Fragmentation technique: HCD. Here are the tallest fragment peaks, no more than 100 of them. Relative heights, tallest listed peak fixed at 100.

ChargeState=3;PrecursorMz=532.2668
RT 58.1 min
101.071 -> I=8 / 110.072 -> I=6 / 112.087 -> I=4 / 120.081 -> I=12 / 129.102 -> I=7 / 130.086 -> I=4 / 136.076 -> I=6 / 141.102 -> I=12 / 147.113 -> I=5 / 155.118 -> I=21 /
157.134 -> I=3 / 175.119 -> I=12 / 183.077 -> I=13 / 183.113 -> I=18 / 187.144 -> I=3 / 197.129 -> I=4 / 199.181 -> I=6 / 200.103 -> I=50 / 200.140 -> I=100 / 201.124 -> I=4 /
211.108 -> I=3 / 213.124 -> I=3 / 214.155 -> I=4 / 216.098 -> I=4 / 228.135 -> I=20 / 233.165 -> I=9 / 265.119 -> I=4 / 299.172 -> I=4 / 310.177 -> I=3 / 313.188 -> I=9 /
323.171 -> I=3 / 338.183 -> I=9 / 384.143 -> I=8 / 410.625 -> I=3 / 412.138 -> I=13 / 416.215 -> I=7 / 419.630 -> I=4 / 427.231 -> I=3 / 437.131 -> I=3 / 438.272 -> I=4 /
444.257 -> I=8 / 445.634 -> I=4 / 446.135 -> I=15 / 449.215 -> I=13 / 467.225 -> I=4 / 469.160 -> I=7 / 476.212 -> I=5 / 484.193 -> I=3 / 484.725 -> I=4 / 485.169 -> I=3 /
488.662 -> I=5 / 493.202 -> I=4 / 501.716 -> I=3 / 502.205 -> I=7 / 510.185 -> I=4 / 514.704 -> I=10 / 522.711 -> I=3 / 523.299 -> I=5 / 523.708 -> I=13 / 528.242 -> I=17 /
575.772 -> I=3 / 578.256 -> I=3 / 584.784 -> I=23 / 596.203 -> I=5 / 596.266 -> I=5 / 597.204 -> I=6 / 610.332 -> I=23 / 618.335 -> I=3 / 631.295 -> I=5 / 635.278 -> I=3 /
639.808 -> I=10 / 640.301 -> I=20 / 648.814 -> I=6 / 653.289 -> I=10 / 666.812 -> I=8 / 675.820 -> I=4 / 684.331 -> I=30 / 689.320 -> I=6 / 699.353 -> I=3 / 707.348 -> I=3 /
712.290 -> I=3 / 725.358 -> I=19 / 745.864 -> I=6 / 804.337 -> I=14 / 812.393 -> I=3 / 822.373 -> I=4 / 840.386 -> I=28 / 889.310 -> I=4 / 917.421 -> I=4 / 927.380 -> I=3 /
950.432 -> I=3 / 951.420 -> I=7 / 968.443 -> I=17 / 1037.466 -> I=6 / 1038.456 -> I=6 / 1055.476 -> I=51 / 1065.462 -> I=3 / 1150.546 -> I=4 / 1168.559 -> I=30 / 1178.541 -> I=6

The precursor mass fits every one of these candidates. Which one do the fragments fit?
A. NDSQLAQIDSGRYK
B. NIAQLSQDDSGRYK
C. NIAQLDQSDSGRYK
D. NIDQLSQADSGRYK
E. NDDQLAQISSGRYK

Answer: B

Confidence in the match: 99%
Marked peaks: 101.07 [immonium Q], 112.09 [immonium R-NH3], 129.10 [y1-H2O], 130.09 [y1-NH3], 136.08 [immonium Y], 147.11 [y1], 183.11 [int LS-H2O], 200.10 [int AQ], 200.14 [a2], 201.12 [int LS], 211.11 [b2-NH3], 216.10 [int SQ], 228.14 [b2], 299.17 [b3], 310.18 [y2], 313.19 [int IAQ], 427.23 [b4], 476.21 [y8-NH3(2+)], 484.73 [y8(2+)], 523.30 [y4], 528.24 [y9(2+)], 575.77 [y10-H2O(2+)], 584.78 [y10(2+)], 610.33 [y5], 639.81 [y11-H2O(2+)], 640.30 [y11-NH3(2+)], 648.81 [y11(2+)], 675.82 [y12-NH3(2+)], 684.33 [y12(2+)], 707.35 [y6-H2O], 725.36 [y6], 822.37 [y7-H2O], 840.39 [y7], 950.43 [y8-H2O], 951.42 [y8-NH3], 968.44 [y8], 1037.47 [y9-H2O], 1038.46 [y9-NH3], 1055.48 [y9], 1150.55 [y10-H2O], 1168.56 [y10]